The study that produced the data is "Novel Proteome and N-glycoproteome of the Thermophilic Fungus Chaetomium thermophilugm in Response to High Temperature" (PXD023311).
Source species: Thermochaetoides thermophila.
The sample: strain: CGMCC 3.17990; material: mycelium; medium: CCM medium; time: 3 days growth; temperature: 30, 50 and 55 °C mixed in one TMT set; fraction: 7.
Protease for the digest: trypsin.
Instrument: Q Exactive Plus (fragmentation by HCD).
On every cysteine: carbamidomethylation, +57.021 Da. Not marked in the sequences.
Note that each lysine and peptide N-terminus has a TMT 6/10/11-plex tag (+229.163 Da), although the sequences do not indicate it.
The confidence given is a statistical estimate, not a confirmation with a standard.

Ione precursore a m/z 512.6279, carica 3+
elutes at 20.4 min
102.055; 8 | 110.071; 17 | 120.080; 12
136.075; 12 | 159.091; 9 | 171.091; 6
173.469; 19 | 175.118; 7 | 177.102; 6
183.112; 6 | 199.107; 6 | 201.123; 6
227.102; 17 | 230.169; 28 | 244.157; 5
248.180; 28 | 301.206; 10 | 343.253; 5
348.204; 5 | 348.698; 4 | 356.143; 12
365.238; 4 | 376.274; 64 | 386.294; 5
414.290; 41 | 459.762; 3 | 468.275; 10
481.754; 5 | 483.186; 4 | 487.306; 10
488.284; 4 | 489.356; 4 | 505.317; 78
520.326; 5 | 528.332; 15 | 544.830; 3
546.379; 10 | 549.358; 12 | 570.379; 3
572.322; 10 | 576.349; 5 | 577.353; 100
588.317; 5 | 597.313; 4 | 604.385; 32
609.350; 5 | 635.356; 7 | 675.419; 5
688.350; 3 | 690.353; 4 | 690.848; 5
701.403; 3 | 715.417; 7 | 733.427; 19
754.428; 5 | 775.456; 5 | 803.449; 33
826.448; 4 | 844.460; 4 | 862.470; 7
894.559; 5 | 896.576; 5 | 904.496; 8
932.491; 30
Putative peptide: ALYPEEVEK - confident, 99%
PTMs: only the fixed ones; Elemental formula: C65[13C]8H116N12[15N]2O21; Precursor error: -1.9 ppm; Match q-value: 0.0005; Observed mass: 1534.862 Da; Order taken from the database: none
Annotation:
102.055; 8 imm E | 110.071; 17 ? | 120.080; 12 ?
136.075; 12 imm Y | 159.091; 9 ? | 171.091; 6 ?
173.469; 19 ? | 175.118; 7 ? | 177.102; 6 ?
183.112; 6 ? | 199.107; 6 internal-PE-CO | 201.123; 6 ?
227.102; 17 internal-PE | 230.169; 28 tag ion | 244.157; 5 y2-H2O^2+
248.180; 28 ? | 301.206; 10 b1 | 343.253; 5 ?
348.204; 5 ? | 348.698; 4 ? | 356.143; 12 internal-PEE
365.238; 4 ? | 376.274; 64 y1 | 386.294; 5 a2
414.290; 41 b2 | 459.762; 3 ? | 468.275; 10 ?
481.754; 5 ? | 483.186; 4 ? | 487.306; 10 y2-H2O
488.284; 4 ? | 489.356; 4 ? | 505.317; 78 y2
520.326; 5 ? | 528.332; 15 ? | 544.830; 3 ?
546.379; 10 ? | 549.358; 12 a3 | 570.379; 3 ?
572.322; 10 ? | 576.349; 5 ? | 577.353; 100 b3
588.317; 5 ? | 597.313; 4 ? | 604.385; 32 y3
609.350; 5 ? | 635.356; 7 ? | 675.419; 5 ?
688.350; 3 ? | 690.353; 4 ? | 690.848; 5 ?
701.403; 3 ? | 715.417; 7 y4-H2O | 733.427; 19 y4
754.428; 5 ? | 775.456; 5 a5 | 803.449; 33 b5
826.448; 4 ? | 844.460; 4 y5-H2O | 862.470; 7 y5
894.559; 5 ? | 896.576; 5 ? | 904.496; 8 a6
932.491; 30 b6